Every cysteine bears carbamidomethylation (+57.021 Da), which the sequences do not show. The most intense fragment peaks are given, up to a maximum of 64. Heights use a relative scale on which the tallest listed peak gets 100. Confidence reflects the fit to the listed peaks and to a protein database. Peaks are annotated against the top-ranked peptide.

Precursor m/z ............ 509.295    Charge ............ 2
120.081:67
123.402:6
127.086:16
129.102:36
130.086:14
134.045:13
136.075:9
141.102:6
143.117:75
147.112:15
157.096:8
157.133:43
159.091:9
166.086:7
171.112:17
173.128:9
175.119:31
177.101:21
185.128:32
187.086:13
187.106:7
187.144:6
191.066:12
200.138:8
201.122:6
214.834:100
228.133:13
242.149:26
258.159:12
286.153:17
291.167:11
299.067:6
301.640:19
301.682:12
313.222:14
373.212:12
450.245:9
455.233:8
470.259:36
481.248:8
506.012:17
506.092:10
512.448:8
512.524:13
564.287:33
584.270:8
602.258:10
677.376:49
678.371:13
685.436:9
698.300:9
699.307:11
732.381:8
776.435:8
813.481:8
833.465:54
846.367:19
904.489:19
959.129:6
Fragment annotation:
* 120.08 = immonium F
* 157.13 = a2
* 175.12 = y1
* 185.13 = b2
* 228.13 = int(AGV)
* 242.15 = b3
* 286.15 = y2-NH3
* 450.25 = y3
* 564.29 = y4
* 677.38 = y5
* 776.44 = y6
* 833.47 = y7
* 904.49 = y8
Candidate peptides:
1. LAGVINFQR [0.99]
Mods: none
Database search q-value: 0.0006
Source protein: 26S proteasome non-ATPase regulatory subunit 12 (Psmd12, Q9D8W5)
Residues: 409-417
Observed mass: 1016.575 Da
Stretches of unproven order: F7-Q8

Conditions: The sample material stems from Mus musculus. Digestion was done with trypsin. Instrument: Q Exactive HF; fragmentation: HCD.